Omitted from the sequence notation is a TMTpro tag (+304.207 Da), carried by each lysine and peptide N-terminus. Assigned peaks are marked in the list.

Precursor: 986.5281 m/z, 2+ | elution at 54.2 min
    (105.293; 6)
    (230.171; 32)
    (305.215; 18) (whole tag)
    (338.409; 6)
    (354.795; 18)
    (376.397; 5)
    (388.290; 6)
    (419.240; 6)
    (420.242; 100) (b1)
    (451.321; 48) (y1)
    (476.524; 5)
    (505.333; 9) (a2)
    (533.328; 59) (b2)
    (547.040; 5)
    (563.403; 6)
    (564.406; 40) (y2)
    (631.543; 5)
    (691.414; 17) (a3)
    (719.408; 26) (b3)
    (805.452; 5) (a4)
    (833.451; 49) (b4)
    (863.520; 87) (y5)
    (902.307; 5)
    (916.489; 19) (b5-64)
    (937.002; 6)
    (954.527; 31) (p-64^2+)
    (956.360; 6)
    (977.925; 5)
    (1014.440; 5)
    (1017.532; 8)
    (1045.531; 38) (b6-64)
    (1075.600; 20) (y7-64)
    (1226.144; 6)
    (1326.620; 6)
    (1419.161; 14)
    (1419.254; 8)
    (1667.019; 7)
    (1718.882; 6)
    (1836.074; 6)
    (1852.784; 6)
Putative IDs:
1. DIWNM(+15.99)EPSDLK [99%]
Mods: oxidation on M5 | Error: +7.5 ppm | Intensity explained: 75% | Cleavages seen: 7 of 10 | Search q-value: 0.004 | From protein: Glycogen phosphorylase, liver form (Pygl, Q9ET01) | Residues: 824-834

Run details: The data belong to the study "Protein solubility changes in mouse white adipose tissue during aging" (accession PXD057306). The origin of the sample is Mus musculus. Tissue fractions run on short SDS gels, in-gel trypsin digestion, 18-plex TMT labeling, pooling, basic pH reverse phase fractionation; nano C18 90 min gradient, Q Exactive HF data-dependent HCD MS/MS. Recorded for this sample: run type: fraction series; material: white adipose tissue; fraction: basic pH reverse phase fraction 34. The peptides result from digestion with trypsin. Acquisition: HCD on Q Exactive HF.